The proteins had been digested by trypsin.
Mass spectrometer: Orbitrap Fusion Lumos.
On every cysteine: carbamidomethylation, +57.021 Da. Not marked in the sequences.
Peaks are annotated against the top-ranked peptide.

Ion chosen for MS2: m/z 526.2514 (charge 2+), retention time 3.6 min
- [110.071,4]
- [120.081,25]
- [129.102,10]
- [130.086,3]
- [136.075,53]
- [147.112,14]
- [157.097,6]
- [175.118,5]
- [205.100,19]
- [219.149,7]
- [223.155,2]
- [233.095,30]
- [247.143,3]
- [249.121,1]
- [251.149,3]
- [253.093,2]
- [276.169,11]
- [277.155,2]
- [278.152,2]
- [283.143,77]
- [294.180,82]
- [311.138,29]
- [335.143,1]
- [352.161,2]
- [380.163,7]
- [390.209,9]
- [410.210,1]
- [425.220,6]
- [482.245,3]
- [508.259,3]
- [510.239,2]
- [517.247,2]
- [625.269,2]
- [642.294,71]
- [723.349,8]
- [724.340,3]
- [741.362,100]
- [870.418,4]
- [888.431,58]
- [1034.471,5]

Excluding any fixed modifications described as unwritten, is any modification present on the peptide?
None to report.

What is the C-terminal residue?
R, arginine.

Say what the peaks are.
y1	175.12
y2	276.17
y3	390.21
y5	642.29
y6	741.36
y7	888.43
b2	311.14
b3	410.21
y4-17	510.24
y5-17	625.27
y6-18	723.35
y6-17	724.34
y7-18	870.42
a2	283.14
prec-18^2	517.25
int(FV-28)	219.15
int(FV)	247.14
int(DH)	253.09
int(VDH)	352.16
Imm-H	110.07
Imm-F	120.08
Imm-Y	136.08

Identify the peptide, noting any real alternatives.
YFVDHNTR (99%)

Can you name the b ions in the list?
b2 and b3.